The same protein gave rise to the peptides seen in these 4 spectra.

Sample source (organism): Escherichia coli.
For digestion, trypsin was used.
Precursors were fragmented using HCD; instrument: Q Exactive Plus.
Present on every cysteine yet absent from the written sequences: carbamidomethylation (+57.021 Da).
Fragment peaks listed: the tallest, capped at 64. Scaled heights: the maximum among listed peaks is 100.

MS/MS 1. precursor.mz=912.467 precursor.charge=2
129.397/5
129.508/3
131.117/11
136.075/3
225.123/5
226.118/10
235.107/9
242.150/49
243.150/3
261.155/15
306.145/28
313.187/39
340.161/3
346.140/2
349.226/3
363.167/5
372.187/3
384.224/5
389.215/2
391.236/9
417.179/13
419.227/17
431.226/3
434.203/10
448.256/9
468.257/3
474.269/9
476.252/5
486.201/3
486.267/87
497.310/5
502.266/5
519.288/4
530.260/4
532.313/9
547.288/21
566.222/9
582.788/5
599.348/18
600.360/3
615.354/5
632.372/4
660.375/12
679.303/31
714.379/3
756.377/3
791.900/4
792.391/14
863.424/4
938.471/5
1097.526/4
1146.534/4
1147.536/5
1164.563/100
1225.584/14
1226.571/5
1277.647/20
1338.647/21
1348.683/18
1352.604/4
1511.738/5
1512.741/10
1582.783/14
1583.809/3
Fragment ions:
| m/z | ion |
|---|---|
| 261.155 | y2 +NK |
| 389.215 | y3 +Q |
| 486.267 | y4 +P |
| 599.348 | y5 +I |
| 714.379 | y6 +D |
| 938.471 | y8 +SH |
| 1164.563 | y10 +PE |
| 582.788 | y10++ |
| 1277.647 | y11 +L |
| 1348.683 | y12 +A |
| 1511.738 | y13 +Y |
| 756.377 | y13++ |
| 1582.783 | y14 +A |
| 791.900 | y14++ |
| 242.150 | b2 +LQ |
| 313.187 | b3 +A |
| 476.252 | b4 +Y |
| 547.288 | b5 +A |
| 660.375 | b6 +L |
| 1225.584 | b11 |
| 372.187 | y3-NH3 |
| 468.257 | y4-H2O |
| 1147.536 | y10-NH3 |
| 225.123 | b2-NH3 |
| 530.260 | b5-NH3 |
| 448.256 | a4 |
| 519.288 | a5 |
| 226.118 | internal PQ |
| 235.107 | internal AY |
| 306.145 | internal AYA |
| 340.161 | internal PQN |
| 363.167 | internal QAY |
| 419.227 | internal AYAL |
| 434.203 | internal QAYA |
| 566.222 | internal PESHD |
| 679.303 | internal PESHDI |
| 136.075 | Imm-Y |
| 1512.741 | y13 iso1 |
What it could be:
1. LQAYALPESHDIPQNK, probability 0.99

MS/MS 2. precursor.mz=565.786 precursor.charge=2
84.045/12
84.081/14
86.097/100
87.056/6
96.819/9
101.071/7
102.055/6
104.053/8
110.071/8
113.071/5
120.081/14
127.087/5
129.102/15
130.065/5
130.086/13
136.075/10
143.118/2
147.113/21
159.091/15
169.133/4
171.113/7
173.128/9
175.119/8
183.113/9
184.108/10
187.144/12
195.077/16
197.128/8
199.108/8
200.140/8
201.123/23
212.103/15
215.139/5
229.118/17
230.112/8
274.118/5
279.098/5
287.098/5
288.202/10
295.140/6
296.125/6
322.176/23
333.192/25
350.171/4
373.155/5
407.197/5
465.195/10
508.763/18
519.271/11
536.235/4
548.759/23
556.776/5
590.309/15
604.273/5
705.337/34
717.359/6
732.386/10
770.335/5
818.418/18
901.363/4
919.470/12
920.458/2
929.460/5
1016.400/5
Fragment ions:
| m/z | ion |
|---|---|
| 147.113 | y1 +K |
| 333.192 | y2 +W |
| 519.271 | y3 +W |
| 590.309 | y4 +A |
| 705.337 | y5 +D |
| 818.418 | y6 +I |
| 919.470 | y7 +T |
| 508.763 | y8++ +P |
| 212.103 | b2 +NP |
| 129.102 | y1-H2O |
| 130.086 | y1-NH3 |
| 195.077 | b2-NH3 |
| 295.140 | b3-H2O |
| 296.125 | b3-NH3 |
| 87.056 | a1 |
| 184.108 | a2 |
| 556.776 | parent-H2O++ |
| 171.113 | internal PT-CO |
| 187.144 | internal TI-CO |
| 197.128 | internal TI-H2O |
| 199.108 | internal PT |
| 201.123 | internal ID-CO |
| 215.139 | internal TI |
| 229.118 | internal ID |
| 84.081 | Imm-K-NH3 |
| 86.097 | Imm-L/I |
| 159.091 | Imm-W |
What it could be:
1. NPTIDAWWK, probability 0.99

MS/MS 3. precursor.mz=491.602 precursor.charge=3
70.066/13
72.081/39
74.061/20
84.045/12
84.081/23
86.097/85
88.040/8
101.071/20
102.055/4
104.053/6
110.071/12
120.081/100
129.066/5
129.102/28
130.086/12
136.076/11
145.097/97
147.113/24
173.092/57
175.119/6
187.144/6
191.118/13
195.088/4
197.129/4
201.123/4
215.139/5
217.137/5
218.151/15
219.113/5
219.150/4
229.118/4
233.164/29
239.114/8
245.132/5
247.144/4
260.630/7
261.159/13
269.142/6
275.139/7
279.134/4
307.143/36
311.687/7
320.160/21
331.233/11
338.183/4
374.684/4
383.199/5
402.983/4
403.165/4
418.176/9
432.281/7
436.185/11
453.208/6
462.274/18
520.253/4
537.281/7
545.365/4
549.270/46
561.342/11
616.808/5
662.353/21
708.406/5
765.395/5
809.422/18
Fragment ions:
| m/z | ion |
|---|---|
| 147.113 | y1 +K |
| 74.061 | y1++ |
| 218.151 | y2 +A |
| 331.233 | y3 +L |
| 462.274 | y4 +M |
| 561.342 | y5 +V |
| 708.406 | y6 +F |
| 537.281 | b5 |
| 269.142 | b5++ |
| 765.395 | b7 +ID |
| 383.199 | b7++ |
| 129.102 | y1-H2O |
| 130.086 | y1-NH3 |
| 201.123 | y2-NH3 |
| 520.253 | b5-NH3 |
| 260.630 | b5-NH3++ |
| 374.684 | b7-NH3++ |
| 72.081 | Imm-V |
| 84.081 | Imm-K-NH3 |
| 86.097 | Imm-L/I |
| 88.040 | Imm-D |
| 104.053 | Imm-M |
| 110.071 | Imm-H |
| 120.081 | Imm-F |
What it could be:
1. KVHGDIDFVMLAK, probability 0.99
Probably mixed in: TAFILECK (2+, m/z 491.26): b2 173.092, y2 307.143, b3 320.160, y3 436.185, y4 549.270, y5 662.353, y6 809.422

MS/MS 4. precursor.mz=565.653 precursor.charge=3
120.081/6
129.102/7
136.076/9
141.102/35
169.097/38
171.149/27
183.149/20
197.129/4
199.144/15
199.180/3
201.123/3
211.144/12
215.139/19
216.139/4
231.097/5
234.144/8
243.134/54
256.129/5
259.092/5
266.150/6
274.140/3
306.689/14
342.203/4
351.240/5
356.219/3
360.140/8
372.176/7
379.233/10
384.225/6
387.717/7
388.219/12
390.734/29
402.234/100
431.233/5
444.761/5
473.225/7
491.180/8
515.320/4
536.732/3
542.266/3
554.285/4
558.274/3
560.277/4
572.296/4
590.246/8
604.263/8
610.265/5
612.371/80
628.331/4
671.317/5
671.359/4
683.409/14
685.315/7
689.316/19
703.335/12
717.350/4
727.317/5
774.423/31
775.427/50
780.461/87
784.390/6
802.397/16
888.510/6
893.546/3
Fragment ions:
| m/z | ion |
|---|---|
| 234.144 | y2 +SK |
| 402.234 | y4 +PA |
| 515.320 | y5 +I |
| 612.371 | y6 +P |
| 306.689 | y6++ |
| 683.409 | y7 +A |
| 342.203 | y7++ |
| 780.461 | y8 +P |
| 390.734 | y8++ |
| 893.546 | y9 +L |
| 199.144 | b2 +VV |
| 431.233 | b4 +MT |
| 560.277 | b5 +E |
| 689.316 | b6 +E |
| 802.397 | b7 +L |
| 129.102 | y1-H2O |
| 384.225 | y4-H2O |
| 542.266 | b5-H2O |
| 784.390 | b7-H2O |
| 171.149 | a2 |
| 141.102 | internal PA-CO |
| 169.097 | internal PA |
| 183.149 | internal LP-CO |
| 211.144 | internal LP |
| 215.139 | internal EL-CO |
| 231.097 | internal TE |
| 243.134 | internal EL |
| 256.129 | internal PAS |
| 259.092 | internal EE |
| 266.150 | internal PAP |
| 356.219 | internal ELL |
| 360.140 | internal TEE |
| 372.176 | internal EEL |
| 379.233 | internal LPAP |
| 473.225 | internal TEEL |
| 491.180 | internal MTEE |
What it could be:
1. VVMTEELLPAPIPASK, probability 0.99

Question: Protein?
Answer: Enterobactin synthase component B (entB, P0ADI5).

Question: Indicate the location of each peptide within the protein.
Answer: LQAYALPESHDIPQNK (6-21), VVMTEELLPAPIPASK (200-215), KVHGDIDFVMLAK (257-269), NPTIDAWWK (270-278).

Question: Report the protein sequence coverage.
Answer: Covered: 54 of 285 residues = 19%.